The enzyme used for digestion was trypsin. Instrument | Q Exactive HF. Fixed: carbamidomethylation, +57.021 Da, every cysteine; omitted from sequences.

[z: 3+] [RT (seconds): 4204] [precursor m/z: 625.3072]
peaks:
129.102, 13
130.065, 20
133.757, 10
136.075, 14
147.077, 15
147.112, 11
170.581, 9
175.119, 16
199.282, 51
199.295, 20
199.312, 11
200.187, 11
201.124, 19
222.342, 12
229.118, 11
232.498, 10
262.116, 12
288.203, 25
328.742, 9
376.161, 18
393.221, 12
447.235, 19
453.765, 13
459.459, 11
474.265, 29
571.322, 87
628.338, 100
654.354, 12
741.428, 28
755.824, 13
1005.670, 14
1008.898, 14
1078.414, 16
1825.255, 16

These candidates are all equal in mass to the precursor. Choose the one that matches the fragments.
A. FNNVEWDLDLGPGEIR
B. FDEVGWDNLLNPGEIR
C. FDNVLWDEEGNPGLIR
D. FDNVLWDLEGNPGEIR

A

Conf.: 0.99
Peak labels: 628.338 = y6, 571.322 = y5, 474.265 = y4, 741.428 = y7, 288.203 = y2, 201.124 = int(VE-CO), 376.161 = b3, 175.119 = y1, 262.116 = b2, 229.118 = int(VE)